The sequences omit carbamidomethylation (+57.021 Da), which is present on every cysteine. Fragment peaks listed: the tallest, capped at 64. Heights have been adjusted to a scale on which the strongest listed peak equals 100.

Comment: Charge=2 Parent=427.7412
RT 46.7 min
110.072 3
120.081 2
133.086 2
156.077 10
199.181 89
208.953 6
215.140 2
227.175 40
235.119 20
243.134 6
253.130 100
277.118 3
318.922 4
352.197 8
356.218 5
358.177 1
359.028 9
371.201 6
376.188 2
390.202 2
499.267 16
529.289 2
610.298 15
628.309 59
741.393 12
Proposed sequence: LLEFVPH [99%]
Calculated monoisotopic mass: 853.4698 Da; Share of listed intensity explained: 95%; Bonds covered: 6 of 6; Order not shown by the fragments: none
Fragment annotation: 156.077: y(1); 253.130: y(2); 352.197: y(3); 499.267: y(4); 628.309: y(5); 741.393: y(6); 371.201: y(6)++; 227.175: b(2); 356.218: b(3); 235.119: y(2)-H2O; 610.298: y(5)-H2O; 199.181: a(2); 215.140: internal-LE-CO; 243.134: internal-LE; 277.118: internal-EF; 358.177: internal-EFV-H2O; 376.188: internal-EFV; 390.202: internal-LEF; 110.072: imm(H); 120.081: imm(F)

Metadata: In terms of species, the sample is from Homo sapiens. Precursors were fragmented using HCD.